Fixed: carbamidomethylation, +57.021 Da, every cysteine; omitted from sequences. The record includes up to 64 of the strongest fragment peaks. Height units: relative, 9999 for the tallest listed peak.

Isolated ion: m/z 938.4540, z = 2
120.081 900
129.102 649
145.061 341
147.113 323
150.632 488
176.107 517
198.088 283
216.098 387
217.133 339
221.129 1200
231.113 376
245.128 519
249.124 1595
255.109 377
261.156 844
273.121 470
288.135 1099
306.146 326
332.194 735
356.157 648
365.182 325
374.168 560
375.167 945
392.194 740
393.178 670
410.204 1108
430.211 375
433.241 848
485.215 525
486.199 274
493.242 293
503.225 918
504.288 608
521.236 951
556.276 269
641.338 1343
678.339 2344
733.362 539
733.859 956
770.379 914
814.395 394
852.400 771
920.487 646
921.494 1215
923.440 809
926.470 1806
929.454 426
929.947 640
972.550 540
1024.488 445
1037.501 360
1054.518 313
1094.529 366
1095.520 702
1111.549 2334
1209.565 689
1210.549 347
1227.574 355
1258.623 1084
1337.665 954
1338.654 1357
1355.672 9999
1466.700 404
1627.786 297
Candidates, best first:
1. FTGSQPFGQGVEHATANK, 99%
PTMs: none | Molecular formula: C82H122N24O27 | Precursor error: +1.2 ppm | Explained intensity: 79% | Cleavages seen: 13 of 17 | Source protein: Thrombospondin-1 (THBS1, P07996) | Species: Homo sapiens | Order not fixed by the main ion series: F1-T2, G8-Q9, G10-V11, H13-A14
Fragment ions: 147.11 -> y1, 261.16 -> y2, 332.19 -> y3, 433.24 -> y4, 641.34 -> y6, 770.38 -> y7, 926.47 -> y9, 1111.55 -> y11, 556.28 -> y11^2+, 1258.62 -> y12, 1355.67 -> y13, 678.34 -> y13^2+, 1627.79 -> y16, 814.40 -> y16^2+, 249.12 -> b2, 306.15 -> b3, 393.18 -> b4, 521.24 -> b5, 129.10 -> y1-18, 1037.50 -> y10-17, 1094.53 -> y11-17, 1337.67 -> y13-18, 1338.65 -> y13-17, 1466.70 -> y14-17, 733.36 -> y14-18^2+, 733.86 -> y14-17^2+, 231.11 -> b2-18, 288.14 -> b3-18, 375.17 -> b4-18, 503.23 -> b5-18, 221.13 -> a2, 365.18 -> a4, 493.24 -> a5, 929.45 -> prec-18^2+, 929.95 -> prec-17^2+, 145.06 -> GS internal, 198.09 -> SQ-18 internal, 216.10 -> SQ internal, 217.13 -> PF-28 internal, 245.13 -> PF internal, 255.11 -> GSQ-18 internal, 273.12 -> GSQ internal, 374.17 -> TGSQ internal, 430.21 -> QPFG internal, 120.08 -> imm. F

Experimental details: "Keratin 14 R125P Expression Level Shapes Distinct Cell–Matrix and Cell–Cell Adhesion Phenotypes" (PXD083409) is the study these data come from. The specimen is from Homo sapiens. Conditions of this sample: material: integrin adhesion complexes from keratinocytes; time: 72 h culture; extract: DTBP-crosslinked integrin adhesion complex isolation, in-gel trypsin digestion. Enzyme used for proteolysis: trypsin. Mass spectrometer: Q Exactive HF.